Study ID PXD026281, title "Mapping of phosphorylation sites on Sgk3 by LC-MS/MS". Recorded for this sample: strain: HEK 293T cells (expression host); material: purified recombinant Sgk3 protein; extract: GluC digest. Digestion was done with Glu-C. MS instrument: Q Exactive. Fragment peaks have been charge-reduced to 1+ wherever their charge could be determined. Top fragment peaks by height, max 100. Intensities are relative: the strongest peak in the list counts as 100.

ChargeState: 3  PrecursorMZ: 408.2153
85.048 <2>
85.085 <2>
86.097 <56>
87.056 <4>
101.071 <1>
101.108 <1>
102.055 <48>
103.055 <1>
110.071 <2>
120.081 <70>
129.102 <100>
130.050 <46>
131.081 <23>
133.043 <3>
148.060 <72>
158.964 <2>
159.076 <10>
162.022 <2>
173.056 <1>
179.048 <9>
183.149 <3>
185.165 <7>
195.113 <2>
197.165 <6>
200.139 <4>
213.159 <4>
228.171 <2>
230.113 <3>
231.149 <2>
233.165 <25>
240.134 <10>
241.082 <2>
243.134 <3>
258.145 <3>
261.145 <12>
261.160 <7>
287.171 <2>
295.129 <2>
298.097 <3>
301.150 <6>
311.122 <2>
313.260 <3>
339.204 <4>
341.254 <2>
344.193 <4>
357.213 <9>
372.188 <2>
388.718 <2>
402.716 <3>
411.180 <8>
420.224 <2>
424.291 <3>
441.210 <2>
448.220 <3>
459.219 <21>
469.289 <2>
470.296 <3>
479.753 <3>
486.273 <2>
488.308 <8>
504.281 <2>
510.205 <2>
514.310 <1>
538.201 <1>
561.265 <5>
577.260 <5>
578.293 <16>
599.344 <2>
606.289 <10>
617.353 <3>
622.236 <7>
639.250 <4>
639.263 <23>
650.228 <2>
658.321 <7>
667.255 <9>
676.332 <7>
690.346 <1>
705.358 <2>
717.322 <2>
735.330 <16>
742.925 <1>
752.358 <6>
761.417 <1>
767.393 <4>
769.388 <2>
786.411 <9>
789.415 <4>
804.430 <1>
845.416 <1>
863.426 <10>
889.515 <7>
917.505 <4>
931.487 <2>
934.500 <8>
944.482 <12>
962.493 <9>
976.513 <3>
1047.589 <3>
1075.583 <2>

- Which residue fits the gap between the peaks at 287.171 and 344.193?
  Difference 57.022, in line with glycine (G) (residue mass 57.021).

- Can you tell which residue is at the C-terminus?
  Glutamate, written E.

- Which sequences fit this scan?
  SAKGDFEKVLE
Confidence: very high

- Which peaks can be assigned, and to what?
  m/z 148.060: y1
m/z 261.145: y2
m/z 488.308: y4
m/z 617.353: y5
m/z 159.076: b2
m/z 287.171: b3
m/z 344.193: b4
m/z 459.219: b5
m/z 230.113: b5++
m/z 606.289: b6
m/z 735.330: b7
m/z 863.426: b8
m/z 962.493: b9
m/z 1075.583: b10
m/z 130.050: y1-H2O
m/z 243.134: y2-H2O
m/z 470.296: y4-H2O
m/z 599.344: y5-H2O
m/z 441.210: b5-H2O
m/z 717.322: b7-H2O
m/z 845.416: b8-H2O
m/z 944.482: b9-H2O
m/z 131.081: a2
m/z 578.293: a6
m/z 934.500: a9
m/z 1047.589: a10
m/z 173.056: internal-GD
m/z 185.165: internal-VL-CO
m/z 200.139: internal-AK
m/z 213.159: internal-VL
m/z 228.171: internal-KV
m/z 240.134: internal-EK-H2O
m/z 258.145: internal-EK
m/z 301.150: internal-KGD
m/z 339.204: internal-EKV-H2O
m/z 341.254: internal-KVL
m/z 357.213: internal-EKV
m/z 372.188: internal-AKGD
m/z 448.220: internal-KGDF
m/z 504.281: internal-FEKV
m/z 86.097: imm L/I
m/z 101.108: imm K
m/z 102.055: imm E
m/z 120.081: imm F

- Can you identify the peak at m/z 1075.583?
  m/z 1075.583: b10, the first 10 residues (SAKGDFEKVL), charge 1+.

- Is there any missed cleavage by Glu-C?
  Count: 1. Location: after E7.

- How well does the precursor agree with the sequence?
  The deviation from the calculated m/z of 408.2153 is 0.0 ppm.